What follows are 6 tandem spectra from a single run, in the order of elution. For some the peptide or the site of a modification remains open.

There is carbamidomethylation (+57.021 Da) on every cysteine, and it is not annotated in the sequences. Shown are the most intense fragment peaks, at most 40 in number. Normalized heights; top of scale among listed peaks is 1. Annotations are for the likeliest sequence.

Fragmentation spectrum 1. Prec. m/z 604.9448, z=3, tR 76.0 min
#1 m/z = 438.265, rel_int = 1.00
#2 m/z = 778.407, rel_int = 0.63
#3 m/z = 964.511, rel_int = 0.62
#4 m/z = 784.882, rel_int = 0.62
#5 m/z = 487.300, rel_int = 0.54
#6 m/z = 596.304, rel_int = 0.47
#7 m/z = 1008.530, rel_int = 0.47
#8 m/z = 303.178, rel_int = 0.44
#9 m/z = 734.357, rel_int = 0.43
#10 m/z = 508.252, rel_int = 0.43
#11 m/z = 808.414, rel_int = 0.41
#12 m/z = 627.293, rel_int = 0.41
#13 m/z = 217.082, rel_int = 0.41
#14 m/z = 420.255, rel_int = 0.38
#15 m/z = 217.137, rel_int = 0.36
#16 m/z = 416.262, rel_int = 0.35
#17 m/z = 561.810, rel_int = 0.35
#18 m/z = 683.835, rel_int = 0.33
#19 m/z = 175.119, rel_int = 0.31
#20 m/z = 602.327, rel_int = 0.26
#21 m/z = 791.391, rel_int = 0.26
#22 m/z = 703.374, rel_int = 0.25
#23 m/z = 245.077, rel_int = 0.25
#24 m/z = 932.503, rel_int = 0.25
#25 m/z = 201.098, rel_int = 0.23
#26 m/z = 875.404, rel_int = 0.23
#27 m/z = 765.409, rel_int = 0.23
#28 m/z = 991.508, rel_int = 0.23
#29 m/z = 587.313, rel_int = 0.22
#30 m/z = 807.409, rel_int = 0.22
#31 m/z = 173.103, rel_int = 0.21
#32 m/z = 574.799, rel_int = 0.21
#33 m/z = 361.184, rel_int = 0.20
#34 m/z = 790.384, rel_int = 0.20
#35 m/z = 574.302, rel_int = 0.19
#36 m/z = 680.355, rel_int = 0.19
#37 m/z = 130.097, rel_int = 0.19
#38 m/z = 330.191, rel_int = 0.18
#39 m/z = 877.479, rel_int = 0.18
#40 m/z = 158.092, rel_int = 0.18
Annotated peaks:
m/z 158.092: y1-NH3
m/z 175.119: y1
m/z 217.082: a2
m/z 245.077: b2
m/z 303.178: y3
m/z 416.262: y4
m/z 487.300: y5
m/z 602.327: y6
m/z 627.293: y13++
m/z 683.835: y14++
m/z 703.374: y7
m/z 734.357: y15++
m/z 784.882: y16++
Match: DETTIVEGAGDTDAIAGR and a sodium ion in place of a proton (+21.982 Da), position not fixed by the fragments
ID confidence: good, 90%
Protein: Chaperonin GroEL 2 (groEL2, P9WPE7)

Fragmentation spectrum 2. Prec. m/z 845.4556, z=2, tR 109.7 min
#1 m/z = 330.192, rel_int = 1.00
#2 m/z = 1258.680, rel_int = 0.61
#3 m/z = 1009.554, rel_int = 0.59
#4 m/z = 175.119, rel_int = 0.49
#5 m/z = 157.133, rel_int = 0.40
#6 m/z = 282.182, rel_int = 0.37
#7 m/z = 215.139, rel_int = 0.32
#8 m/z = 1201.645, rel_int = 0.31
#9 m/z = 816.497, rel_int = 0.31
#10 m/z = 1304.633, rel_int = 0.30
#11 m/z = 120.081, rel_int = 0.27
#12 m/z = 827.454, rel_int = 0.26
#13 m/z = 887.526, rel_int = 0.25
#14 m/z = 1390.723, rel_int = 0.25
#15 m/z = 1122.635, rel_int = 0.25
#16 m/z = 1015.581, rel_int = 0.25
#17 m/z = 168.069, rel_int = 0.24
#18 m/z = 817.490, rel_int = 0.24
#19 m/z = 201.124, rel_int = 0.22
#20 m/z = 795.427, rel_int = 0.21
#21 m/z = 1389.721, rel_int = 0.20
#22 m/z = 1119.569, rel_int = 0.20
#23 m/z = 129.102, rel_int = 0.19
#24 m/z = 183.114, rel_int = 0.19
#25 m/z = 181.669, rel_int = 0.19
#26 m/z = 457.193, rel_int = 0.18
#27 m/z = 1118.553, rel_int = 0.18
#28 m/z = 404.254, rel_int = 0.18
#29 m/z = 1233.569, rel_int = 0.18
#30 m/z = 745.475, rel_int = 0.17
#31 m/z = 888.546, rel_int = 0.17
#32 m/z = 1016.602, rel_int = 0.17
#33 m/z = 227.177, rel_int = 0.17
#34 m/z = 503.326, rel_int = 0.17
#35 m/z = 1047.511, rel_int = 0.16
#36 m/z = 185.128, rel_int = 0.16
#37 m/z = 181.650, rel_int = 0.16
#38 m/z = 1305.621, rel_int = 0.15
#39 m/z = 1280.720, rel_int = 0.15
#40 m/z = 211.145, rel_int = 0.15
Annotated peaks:
m/z 175.119: y1
m/z 183.114: b2-H2O
m/z 201.124: b2
m/z 282.182: b3-H2O
m/z 816.497: y8
m/z 887.526: y9
m/z 1015.581: y10
m/z 1201.645: y12
m/z 1258.680: y13
m/z 1389.721: y14
m/z 1390.723: y14 isotope
Match: ISVMGGEQAASVLATVR via the M+1 peak
ID confidence: firm, 99%
Monoisotopic mass: 1687.8927 Da; Matched intensity: 33%; Cleavages seen: 8 of 16; Protein: Biotin-dependent 3-methylcrotonyl-coenzyme A carboxylase beta1 subunit (accD1, I6YDK7)

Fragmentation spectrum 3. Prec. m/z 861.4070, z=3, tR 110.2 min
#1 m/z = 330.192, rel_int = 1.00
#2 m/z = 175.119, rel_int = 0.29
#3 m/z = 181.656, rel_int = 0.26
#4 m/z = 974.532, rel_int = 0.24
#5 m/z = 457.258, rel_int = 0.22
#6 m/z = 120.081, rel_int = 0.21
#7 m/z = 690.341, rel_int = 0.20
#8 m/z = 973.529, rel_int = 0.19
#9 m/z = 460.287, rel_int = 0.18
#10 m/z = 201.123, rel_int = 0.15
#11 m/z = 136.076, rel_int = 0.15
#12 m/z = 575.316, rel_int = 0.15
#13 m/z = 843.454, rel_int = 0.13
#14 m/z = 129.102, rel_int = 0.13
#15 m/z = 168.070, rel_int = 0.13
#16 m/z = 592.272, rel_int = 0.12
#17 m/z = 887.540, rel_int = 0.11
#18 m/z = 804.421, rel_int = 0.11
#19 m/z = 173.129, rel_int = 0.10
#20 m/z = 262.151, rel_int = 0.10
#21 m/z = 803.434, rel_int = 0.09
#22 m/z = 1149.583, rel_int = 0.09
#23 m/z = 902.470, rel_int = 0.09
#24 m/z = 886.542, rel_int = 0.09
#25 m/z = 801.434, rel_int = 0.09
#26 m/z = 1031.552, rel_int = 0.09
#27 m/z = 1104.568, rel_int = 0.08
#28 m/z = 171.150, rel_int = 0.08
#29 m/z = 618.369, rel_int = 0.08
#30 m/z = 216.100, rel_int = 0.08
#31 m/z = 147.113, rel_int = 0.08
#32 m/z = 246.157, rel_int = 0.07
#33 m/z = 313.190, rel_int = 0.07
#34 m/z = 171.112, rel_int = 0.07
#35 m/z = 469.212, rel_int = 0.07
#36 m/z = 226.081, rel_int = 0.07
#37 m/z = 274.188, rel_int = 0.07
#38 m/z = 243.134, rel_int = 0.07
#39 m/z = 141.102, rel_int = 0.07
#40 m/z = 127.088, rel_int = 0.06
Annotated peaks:
m/z 175.119: y1
m/z 216.100: internal-GAS
m/z 246.157: y2
m/z 313.190: b3
m/z 460.287: y4
m/z 575.316: y5
m/z 690.341: y6
m/z 803.434: y7
m/z 973.529: y9
m/z 974.532: y9 isotope
m/z 1104.568: y10
Match: QALGDAGGASGSTSMANMLGIDDTIAR via the M+2 peak
ID confidence: good, 85%
Monoisotopic mass: 2579.1956 Da; Matched intensity: 29%; Cleavages seen: 9 of 26; Protein: Uncharacterized protein (Rv0756c, P71813)

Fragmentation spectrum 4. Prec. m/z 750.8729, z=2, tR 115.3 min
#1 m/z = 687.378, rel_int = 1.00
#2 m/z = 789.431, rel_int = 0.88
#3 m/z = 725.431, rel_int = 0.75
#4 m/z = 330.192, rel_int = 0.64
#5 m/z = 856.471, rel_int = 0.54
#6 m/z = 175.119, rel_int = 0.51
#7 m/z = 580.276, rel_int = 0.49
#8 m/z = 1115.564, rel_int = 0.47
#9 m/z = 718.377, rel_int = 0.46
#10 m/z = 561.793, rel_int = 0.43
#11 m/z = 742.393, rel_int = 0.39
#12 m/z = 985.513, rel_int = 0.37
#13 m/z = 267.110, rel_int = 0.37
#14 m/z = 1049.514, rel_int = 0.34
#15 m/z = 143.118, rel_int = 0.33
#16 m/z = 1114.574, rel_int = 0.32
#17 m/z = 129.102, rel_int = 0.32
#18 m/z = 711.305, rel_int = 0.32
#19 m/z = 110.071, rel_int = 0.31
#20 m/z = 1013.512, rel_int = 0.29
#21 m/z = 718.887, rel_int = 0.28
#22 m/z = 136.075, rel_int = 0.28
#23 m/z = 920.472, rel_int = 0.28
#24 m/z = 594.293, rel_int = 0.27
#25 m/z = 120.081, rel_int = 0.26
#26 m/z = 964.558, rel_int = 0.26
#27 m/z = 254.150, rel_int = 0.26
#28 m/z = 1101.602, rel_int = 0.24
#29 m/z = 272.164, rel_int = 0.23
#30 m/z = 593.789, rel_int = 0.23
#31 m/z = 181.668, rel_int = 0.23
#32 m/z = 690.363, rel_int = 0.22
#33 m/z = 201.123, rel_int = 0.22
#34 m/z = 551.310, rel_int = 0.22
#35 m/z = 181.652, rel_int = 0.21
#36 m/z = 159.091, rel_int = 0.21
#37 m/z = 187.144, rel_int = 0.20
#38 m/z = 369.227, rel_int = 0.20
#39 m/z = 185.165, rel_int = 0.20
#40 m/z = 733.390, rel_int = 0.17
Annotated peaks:
m/z 110.071: immonium H
m/z 175.119: y1
m/z 561.793: y10-CH4SO++
m/z 580.276: b5
m/z 593.789: y10++
m/z 594.293: y10++ isotope
m/z 718.377: p-CH4SO++
m/z 725.431: y7-CH4SO
m/z 789.431: y7
m/z 856.471: y8-CH4SO
m/z 920.472: y8
m/z 985.513: y9-CH4SO
m/z 1049.514: y9
Match: IAEHEMPGLM(ox)SLR via the M+1 peak
ID confidence: good, 85%
Monoisotopic mass: 1498.7272 Da; Matched intensity: 41%; Cleavages seen: 5 of 12; Protein: Adenosylhomocysteinase (ahcY, P9WGV3)

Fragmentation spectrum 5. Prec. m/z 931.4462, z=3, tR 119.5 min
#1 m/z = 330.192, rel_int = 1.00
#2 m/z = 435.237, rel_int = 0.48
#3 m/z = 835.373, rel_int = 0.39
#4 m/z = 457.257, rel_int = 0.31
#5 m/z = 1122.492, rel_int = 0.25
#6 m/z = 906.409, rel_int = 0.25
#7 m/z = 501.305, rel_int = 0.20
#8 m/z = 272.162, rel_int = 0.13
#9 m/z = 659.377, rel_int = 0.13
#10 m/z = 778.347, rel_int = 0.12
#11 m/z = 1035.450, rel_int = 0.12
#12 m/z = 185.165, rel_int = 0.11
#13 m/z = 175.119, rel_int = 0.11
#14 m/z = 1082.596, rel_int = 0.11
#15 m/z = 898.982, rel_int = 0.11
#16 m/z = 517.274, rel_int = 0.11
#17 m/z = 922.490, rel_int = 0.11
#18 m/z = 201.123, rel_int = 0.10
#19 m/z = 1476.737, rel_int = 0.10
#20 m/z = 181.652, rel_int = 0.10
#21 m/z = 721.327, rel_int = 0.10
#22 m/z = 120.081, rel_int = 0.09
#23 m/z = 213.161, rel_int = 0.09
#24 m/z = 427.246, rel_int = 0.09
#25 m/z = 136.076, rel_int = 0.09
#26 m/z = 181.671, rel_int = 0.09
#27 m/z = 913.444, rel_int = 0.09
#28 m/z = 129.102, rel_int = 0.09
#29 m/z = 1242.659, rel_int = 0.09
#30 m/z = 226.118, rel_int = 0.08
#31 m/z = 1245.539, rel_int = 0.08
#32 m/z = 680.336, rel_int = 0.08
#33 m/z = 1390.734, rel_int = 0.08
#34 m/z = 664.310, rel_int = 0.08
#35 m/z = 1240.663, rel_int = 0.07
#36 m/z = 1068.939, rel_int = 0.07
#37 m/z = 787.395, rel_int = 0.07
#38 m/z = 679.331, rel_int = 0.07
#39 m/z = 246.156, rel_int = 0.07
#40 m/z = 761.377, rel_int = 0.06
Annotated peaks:
m/z 120.081: immonium F
m/z 136.076: immonium Y
m/z 175.119: y1
m/z 185.165: a2
m/z 201.123: internal-LS
m/z 213.161: b2
m/z 435.237: y3
m/z 664.310: y6
m/z 721.327: y7
m/z 778.347: y8
m/z 835.373: y9
m/z 906.409: y10
m/z 1035.450: y11
m/z 1082.596: b11
m/z 1122.492: y12
Match: LVVLGHTGGTFCAGADLSEAGGGGGDPYR via the M+1 peak
ID confidence: good, 90%
Monoisotopic mass: 2790.3031 Da; Matched intensity: 42%; Cleavages seen: 11 of 28; Protein: Probable enoyl-CoA hydratase EchA7 (Enoyl hydrase) (Unsaturated acyl-CoA hydratase) (Crotonase) (echA7, P71540)

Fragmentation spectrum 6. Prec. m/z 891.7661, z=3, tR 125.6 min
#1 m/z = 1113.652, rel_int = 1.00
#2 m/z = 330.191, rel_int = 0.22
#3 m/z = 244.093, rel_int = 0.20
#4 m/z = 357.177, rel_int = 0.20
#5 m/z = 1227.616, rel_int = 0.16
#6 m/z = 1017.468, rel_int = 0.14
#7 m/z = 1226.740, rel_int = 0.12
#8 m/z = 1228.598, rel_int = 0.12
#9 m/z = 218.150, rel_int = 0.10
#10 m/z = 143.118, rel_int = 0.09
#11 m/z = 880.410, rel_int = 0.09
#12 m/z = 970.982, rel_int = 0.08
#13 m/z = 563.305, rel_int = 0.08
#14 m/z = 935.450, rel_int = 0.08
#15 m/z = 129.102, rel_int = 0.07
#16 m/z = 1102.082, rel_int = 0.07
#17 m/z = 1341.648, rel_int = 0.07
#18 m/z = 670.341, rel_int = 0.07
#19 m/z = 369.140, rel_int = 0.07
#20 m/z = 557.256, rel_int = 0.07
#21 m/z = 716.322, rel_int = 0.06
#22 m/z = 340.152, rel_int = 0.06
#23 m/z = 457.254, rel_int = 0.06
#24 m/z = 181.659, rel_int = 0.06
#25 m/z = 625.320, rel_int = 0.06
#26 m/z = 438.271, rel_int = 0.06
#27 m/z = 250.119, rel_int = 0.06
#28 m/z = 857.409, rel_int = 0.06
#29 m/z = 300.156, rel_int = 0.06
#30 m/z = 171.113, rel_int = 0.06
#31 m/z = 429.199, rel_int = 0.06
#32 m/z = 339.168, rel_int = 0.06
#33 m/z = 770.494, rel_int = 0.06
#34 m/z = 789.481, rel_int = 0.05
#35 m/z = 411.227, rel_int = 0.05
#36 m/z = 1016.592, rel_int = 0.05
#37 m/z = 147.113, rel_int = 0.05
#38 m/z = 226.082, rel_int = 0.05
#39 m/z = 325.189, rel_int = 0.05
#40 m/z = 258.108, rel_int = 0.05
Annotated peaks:
m/z 129.102: y1-H2O
m/z 147.113: y1
m/z 218.150: y2
m/z 226.082: b2-H2O
m/z 244.093: b2
m/z 325.189: internal-LNP
m/z 339.168: b3-H2O
m/z 340.152: b3-NH3
m/z 357.177: b3
m/z 429.199: internal-DEIA
m/z 438.271: internal-LNPI
m/z 716.322: b6-NH3
m/z 857.409: y15++
m/z 880.410: y7
m/z 935.450: y17++
m/z 970.982: y18++
m/z 1017.468: y8
m/z 1227.616: y10
m/z 1341.648: y11
Match: QDLVNYAGVSGDLNPIHW(kyn)DDEIAK
ID confidence: speculative, 35%

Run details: The sample comes from Mycobacterium tuberculosis H37Rv. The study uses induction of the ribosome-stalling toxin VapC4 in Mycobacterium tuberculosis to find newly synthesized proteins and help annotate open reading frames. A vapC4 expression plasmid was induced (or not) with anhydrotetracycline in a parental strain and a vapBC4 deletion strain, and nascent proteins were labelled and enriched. Protein cleavage by trypsin. The mass spectrometer was Orbitrap Eclipse.